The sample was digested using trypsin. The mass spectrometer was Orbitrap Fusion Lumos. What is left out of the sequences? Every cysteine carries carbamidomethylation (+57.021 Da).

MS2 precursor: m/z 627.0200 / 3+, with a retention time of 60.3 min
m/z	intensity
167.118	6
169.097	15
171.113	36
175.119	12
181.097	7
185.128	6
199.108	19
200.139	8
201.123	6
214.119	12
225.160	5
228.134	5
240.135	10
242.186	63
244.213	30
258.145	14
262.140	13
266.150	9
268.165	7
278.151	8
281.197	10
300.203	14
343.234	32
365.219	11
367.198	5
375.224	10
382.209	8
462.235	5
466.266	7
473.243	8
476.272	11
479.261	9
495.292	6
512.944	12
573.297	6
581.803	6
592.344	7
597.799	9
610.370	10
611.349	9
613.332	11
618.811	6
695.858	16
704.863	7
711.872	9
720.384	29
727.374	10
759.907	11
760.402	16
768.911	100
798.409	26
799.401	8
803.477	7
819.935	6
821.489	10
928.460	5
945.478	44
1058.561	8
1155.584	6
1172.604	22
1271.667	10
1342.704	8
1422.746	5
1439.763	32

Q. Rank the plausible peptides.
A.
1) LKTPPAVNIFANHTLDK - very strong

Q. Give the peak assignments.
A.
262.140 y2 +DK
375.224 y3 +L
476.272 y4 +T
613.332 y5 +H
727.374 y6 +N
798.409 y7 +A
945.478 y8 +F
473.243 y8^2+
1058.561 y9 +I
1172.604 y10 +N
1271.667 y11 +V
1342.704 y12 +A
1439.763 y13 +P
720.384 y13^2+
768.911 y14^2+ +P
512.944 y14^3+
242.186 b2 +LK
343.234 b3 +T
821.489 b8
928.460 y8-NH3
1155.584 y10-NH3
1422.746 y13-NH3
711.872 y13-NH3^2+
759.907 y14-H2O^2+
760.402 y14-NH3^2+
225.160 b2-NH3
803.477 b8-H2O
169.097 internal-PA
171.113 internal-AV
181.097 internal-TP-H2O
199.108 internal-TP
200.139 internal-NI-CO
214.119 internal-VN
228.134 internal-NI
266.150 internal-PPA
268.165 internal-PAV
365.219 internal-PPAV
367.198 internal-TPPA
382.209 internal-PAVN
479.261 internal-PPAVN
495.292 internal-PAVNI
592.344 internal-PPAVNI